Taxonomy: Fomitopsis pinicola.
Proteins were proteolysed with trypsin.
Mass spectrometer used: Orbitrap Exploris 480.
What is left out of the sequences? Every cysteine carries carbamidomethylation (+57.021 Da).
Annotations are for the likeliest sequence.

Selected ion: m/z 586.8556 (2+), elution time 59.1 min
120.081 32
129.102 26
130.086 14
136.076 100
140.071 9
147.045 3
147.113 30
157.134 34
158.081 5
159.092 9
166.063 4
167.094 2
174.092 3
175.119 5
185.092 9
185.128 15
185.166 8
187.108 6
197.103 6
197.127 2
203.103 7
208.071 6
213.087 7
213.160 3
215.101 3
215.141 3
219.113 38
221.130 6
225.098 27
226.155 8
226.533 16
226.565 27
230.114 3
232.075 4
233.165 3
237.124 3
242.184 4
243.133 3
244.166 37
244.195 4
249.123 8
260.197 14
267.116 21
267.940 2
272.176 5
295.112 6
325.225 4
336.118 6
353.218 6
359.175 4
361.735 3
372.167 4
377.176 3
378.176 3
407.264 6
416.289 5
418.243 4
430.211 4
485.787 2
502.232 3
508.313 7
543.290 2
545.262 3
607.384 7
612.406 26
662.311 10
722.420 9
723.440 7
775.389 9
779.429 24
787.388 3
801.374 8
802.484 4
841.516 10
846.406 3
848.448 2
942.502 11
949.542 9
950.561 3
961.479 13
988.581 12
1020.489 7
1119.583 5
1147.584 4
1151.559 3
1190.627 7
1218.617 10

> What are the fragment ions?
147.113	y1 +K
260.197	y2 +I
416.289	y4 +GV
612.406	y6 +PV
841.516	y8 +TQ
988.581	y9 +F
185.128	b2 +AI
129.102	y1-H2O
130.086	y1-NH3
242.184	y2-H2O
723.440	y7-NH3
485.787	y9-H2O^2+
543.290	b5-H2O
157.134	a2
353.218	int. PVGV
120.081	immonium F

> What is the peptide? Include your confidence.
AIFTQPVGVIK (confidence 0.99)

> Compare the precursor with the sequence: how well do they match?
We calculate m/z 586.8555, so the error is +0.1 ppm.

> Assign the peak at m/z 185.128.
At m/z 185.128 the ion is b2, which denotes the first 2 residues (AI), charge 1+.

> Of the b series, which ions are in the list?
b2.

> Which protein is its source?
Sulfide:quinone oxidoreductase, mitochondrial (FOMPIDRAFT_148205, S8ESX1, Fomitopsis schrenkii), residues 189 to 199.